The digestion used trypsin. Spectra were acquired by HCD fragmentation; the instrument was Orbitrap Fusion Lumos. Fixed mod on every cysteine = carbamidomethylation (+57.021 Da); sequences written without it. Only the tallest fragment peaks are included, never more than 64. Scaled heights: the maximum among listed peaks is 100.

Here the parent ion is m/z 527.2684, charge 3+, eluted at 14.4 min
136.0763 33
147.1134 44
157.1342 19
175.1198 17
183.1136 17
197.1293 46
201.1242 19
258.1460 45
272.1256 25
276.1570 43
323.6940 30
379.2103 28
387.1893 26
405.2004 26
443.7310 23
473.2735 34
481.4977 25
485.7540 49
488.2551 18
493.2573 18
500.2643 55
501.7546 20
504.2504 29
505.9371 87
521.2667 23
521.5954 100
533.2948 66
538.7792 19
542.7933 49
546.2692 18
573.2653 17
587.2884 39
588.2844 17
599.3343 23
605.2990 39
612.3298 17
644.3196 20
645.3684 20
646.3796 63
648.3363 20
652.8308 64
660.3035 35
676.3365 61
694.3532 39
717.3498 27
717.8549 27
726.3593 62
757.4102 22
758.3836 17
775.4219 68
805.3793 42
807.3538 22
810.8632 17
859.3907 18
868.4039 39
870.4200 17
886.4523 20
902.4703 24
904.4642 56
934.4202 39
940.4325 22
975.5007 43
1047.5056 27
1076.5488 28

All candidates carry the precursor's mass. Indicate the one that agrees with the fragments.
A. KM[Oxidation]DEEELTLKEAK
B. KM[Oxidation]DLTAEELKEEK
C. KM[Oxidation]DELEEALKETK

Selected: B, KM[Oxidation]DLTAEELKEEK. How many b and y ions does each candidate match? 4 for A, 21 for B and 4 for C.

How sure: 99%
Ion assignments:
147.1134	y1+
258.1460	y2-H2O+
276.1570	y2+
323.6940	y5++
379.2103	y6-H2O++
387.1893	y3-H2O+
405.2004	y3+
443.7310	y7-H2O++
488.2551	y8++
504.2504	b4+
505.9371	p-CH4SO+++
521.2667	p-H2O+++
521.5954	p-NH3+++
533.2948	y4+
538.7792	y9++
587.2884	b5-H2O+
605.2990	b5+
644.3196	b11-NH3++
646.3796	y5+
648.3363	a6+
652.8308	b11++
676.3365	b6+
694.3532	y12-CH4SO++
717.3498	b12++
717.8549	b12++ isotope
726.3593	y12++
757.4102	y6-H2O+
775.4219	y6+
805.3793	b7+
870.4200	b8-CH4SO+
886.4523	y7-H2O+
904.4642	y7+
934.4202	b8+
975.5007	y8+
1047.5056	b9+
1076.5488	y9+